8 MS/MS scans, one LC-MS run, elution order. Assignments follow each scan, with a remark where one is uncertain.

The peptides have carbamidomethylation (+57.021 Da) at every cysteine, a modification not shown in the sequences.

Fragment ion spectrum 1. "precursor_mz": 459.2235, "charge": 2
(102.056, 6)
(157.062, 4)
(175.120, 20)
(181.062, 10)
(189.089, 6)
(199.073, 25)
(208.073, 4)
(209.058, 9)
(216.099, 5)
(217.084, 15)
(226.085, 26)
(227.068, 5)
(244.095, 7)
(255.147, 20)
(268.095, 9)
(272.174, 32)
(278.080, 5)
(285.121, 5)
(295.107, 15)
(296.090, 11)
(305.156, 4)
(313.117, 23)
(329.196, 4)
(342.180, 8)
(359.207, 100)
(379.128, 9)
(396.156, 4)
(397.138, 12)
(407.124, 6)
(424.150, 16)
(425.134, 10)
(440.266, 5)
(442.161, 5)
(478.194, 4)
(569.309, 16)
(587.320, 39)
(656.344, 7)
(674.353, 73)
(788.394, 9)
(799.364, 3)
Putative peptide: ENSEVSPR
Estimated confidence: 0.99
Fragment ions: a(1) at 102.056, y(1) at 175.120, int(SE-CO) at 189.089, int(SE-H2O) at 199.073, a(2) at 216.099, int(SE) at 217.084, b(2)-H2O at 226.085, b(2)-NH3 at 227.068, b(2) at 244.095, y(2)-NH3 at 255.147, y(2) at 272.174, b(3)-H2O at 313.117, y(3)-NH3 at 342.180, y(3) at 359.207, y(4)-H2O at 440.266, b(4)-H2O at 442.161, y(5)-H2O at 569.309, y(5) at 587.320, y(6)-H2O at 656.344, y(6) at 674.353, y(7) at 788.394

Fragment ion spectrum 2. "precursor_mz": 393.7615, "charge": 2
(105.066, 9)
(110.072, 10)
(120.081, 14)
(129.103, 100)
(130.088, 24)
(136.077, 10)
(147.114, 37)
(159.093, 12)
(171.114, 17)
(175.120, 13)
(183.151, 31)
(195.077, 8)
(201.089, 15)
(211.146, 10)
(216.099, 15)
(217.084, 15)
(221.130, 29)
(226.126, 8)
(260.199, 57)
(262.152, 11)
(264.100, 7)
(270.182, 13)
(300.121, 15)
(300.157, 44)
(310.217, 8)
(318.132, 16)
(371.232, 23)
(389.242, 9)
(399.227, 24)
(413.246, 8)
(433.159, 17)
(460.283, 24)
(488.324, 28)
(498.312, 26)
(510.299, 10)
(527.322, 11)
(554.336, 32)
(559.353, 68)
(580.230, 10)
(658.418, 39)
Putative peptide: KVAVELK
Estimated confidence: 0.70
Also possible: KVAEVIK (0.25)
More than one peptide fits the precursor and some of the fragments.
Fragment ions under the best match: y(1)-H2O at 129.103, y(1)-NH3 at 130.088, y(1) at 147.114, b(2)-NH3 at 211.146, y(2) at 260.199, int(VAV) at 270.182, int(AVE) at 300.157, y(3)-H2O at 371.232, y(3) at 389.242, int(VAVE) at 399.227, b(5)-NH3 at 510.299, b(5) at 527.322, y(5) at 559.353, y(6) at 658.418

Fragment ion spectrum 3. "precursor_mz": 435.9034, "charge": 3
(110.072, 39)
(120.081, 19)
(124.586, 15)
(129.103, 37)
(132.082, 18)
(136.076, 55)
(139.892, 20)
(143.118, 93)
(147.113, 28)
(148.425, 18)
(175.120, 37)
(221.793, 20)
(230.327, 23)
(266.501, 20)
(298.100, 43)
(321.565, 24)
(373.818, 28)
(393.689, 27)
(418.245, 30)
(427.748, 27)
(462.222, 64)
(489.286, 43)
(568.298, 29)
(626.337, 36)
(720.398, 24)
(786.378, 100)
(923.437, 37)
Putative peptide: AVLVHCHAGVSR
Estimated confidence: 0.99
Fragment ions: imm. H at 110.072, a(2) at 143.118, y(1) at 175.120, int(HC) at 298.100, y(7)++ at 393.689, y(4) at 418.245, y(8)++ at 462.222, y(5) at 489.286, y(10)++ at 568.298, y(6) at 626.337, y(7) at 786.378, y(8) at 923.437

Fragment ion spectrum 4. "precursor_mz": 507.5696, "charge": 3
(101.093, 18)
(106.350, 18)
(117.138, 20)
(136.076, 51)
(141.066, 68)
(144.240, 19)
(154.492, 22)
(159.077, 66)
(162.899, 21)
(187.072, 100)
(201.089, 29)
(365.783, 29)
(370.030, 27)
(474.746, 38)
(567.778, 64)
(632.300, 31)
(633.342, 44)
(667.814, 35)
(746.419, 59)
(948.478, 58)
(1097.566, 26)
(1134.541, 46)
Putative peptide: ADAEGESDLENSRK
Estimated confidence: 0.90
Fragment ions: a(2) at 159.077, b(2) at 187.072, int(AE) at 201.089, y(8)++ at 474.746, y(10)++ at 567.778, y(11)++ at 632.300, y(5) at 633.342, y(12)++ at 667.814, y(6) at 746.419, y(8) at 948.478, y(10) at 1134.541

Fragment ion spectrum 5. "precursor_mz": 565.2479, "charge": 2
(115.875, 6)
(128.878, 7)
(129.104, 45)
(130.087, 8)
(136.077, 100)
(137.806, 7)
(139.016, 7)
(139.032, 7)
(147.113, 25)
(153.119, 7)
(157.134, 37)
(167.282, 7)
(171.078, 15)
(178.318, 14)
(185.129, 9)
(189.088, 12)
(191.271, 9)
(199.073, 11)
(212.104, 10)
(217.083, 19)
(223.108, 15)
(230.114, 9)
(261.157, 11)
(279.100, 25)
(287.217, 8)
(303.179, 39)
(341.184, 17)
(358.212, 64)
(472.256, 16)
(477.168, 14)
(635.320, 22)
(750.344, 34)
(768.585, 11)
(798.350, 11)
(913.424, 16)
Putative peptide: ESYDYNPNK
Estimated confidence: 0.99
Fragment ions: y(1)-H2O at 129.104, y(1)-NH3 at 130.087, imm. Y at 136.077, y(1) at 147.113, a(2) at 189.088, b(2)-H2O at 199.073, int(NP) at 212.104, b(2) at 217.083, y(2) at 261.157, int(YD) at 279.100, y(3)-NH3 at 341.184, y(3) at 358.212, y(4) at 472.256, b(4)-H2O at 477.168, y(5) at 635.320, y(6) at 750.344, y(7) at 913.424

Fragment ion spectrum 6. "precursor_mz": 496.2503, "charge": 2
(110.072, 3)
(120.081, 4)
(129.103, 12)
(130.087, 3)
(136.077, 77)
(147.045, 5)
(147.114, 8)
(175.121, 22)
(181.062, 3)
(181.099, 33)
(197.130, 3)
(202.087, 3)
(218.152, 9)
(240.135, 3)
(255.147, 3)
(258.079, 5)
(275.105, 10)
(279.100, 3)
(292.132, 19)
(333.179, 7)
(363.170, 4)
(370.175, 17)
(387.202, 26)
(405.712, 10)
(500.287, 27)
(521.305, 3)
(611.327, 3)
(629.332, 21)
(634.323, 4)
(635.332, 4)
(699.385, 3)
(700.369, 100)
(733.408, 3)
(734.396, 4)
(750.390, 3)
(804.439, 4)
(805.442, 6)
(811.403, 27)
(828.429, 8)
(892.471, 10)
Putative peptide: YQAEIPDR
Estimated confidence: 0.99
Fragment ions: imm. Y at 136.077, y(1) at 175.121, b(2)-NH3 at 275.105, b(2) at 292.132, b(3) at 363.170, y(3)-NH3 at 370.175, y(3) at 387.202, y(7)-H2O++ at 405.712, y(4) at 500.287, y(5) at 629.332, y(6) at 700.369, y(7)-NH3 at 811.403, y(7) at 828.429

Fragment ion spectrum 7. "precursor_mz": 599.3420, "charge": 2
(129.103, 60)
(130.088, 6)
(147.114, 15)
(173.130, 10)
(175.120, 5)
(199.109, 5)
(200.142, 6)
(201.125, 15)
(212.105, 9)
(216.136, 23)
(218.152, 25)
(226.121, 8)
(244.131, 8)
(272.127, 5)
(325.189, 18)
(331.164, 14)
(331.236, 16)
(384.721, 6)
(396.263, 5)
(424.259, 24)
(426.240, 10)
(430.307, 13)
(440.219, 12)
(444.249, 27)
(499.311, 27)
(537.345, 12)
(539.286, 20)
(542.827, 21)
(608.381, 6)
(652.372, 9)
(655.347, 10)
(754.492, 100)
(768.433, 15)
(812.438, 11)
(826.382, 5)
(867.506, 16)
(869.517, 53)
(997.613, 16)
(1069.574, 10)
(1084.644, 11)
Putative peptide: KGTVYLTPYR
Estimated confidence: 0.90
Fragment ions: y(1) at 175.120, y(5)++ at 325.189, y(6) at 812.438, y(9) at 1069.574

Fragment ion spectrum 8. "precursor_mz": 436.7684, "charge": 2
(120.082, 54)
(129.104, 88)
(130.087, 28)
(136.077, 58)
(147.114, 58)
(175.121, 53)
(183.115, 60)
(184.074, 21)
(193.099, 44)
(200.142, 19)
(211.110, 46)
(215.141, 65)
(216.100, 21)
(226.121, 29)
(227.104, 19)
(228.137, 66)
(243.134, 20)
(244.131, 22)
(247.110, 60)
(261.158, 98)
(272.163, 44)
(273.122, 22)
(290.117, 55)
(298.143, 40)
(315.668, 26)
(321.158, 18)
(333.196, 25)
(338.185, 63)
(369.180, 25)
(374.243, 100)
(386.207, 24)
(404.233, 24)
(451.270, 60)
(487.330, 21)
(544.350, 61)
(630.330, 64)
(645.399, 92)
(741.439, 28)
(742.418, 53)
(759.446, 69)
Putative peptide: LNTGILNK
Estimated confidence: 0.99
Fragment ions: y(1)-H2O at 129.104, y(1)-NH3 at 130.087, y(1) at 147.114, a(2) at 200.142, b(2)-NH3 at 211.110, int(NT) at 216.100, b(2) at 228.137, y(2)-NH3 at 244.131, y(2) at 261.158, int(TGI) at 272.163, int(NTG) at 273.122, b(4)-NH3 at 369.180, y(3) at 374.243, b(4) at 386.207, y(4) at 487.330, y(5) at 544.350, y(6) at 645.399, y(7)-H2O at 741.439, y(7)-NH3 at 742.418, y(7) at 759.446

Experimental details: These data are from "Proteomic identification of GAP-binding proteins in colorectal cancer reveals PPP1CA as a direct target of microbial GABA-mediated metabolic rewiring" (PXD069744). The sample is from Homo sapiens. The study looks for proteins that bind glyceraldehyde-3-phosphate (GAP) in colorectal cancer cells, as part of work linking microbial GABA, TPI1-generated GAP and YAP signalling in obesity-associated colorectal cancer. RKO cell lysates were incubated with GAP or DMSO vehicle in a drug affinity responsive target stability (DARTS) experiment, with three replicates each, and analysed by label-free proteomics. The sample: strain: RKO; material: cell lysate; health: colorectal cancer; treatment: vehicle (DMSO). The digestion used trypsin. The instrument was Orbitrap Fusion Lumos, and the fragmentation method was HCD.